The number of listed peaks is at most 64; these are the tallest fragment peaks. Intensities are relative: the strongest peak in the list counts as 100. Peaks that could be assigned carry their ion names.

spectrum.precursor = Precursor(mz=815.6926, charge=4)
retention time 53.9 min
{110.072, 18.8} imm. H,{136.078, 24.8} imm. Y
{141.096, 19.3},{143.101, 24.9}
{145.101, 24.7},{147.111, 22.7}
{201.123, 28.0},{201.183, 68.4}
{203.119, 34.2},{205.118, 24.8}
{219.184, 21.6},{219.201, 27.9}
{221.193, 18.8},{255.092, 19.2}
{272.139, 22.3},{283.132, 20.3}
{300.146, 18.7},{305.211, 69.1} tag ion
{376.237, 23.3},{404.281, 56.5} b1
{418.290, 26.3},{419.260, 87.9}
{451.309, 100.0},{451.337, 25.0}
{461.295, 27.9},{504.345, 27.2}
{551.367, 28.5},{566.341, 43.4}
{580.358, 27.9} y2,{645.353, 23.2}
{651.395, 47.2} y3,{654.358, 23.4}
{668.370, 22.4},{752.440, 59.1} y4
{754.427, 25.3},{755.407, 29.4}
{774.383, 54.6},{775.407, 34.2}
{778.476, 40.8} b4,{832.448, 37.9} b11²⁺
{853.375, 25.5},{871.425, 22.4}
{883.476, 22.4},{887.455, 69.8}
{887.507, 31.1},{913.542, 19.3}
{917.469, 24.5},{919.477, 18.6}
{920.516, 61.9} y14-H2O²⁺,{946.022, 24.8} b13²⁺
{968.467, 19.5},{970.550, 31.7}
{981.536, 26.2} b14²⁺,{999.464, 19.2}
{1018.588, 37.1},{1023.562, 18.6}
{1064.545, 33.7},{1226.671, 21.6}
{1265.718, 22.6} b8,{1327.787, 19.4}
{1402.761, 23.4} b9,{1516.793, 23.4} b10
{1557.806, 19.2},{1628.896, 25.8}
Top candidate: (+304.21)-VFVQPNYLHNFVQATFNALTAEK(+304.21)
Confidence in the match: confident, 99%
Modified residues: an iTRAQ 8-plex tag on the N-terminus and an iTRAQ 8-plex tag on K23
Intensity explained: 28%
Bonds covered: 11 of 22
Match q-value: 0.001
Protein: phosphoglucomutase (alpha-D-glucose-1,6-bisphosphate-dependent) (Ahy_A05g022320, A0A444Z2W0)
Order taken from the database: F2-Q4, P5-L8, V12-Q13, T15-L19, E22-K23

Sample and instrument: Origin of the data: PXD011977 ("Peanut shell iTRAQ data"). The sample originates from Arachis hypogaea. Recorded for this sample: run type: fraction series; material: shell; extract: high-pH reversed-phase peptide fraction; itraq channels: mixed treatment conditions. Peptides were produced with trypsin as the protease. The peptides were measured on TripleTOF 5600.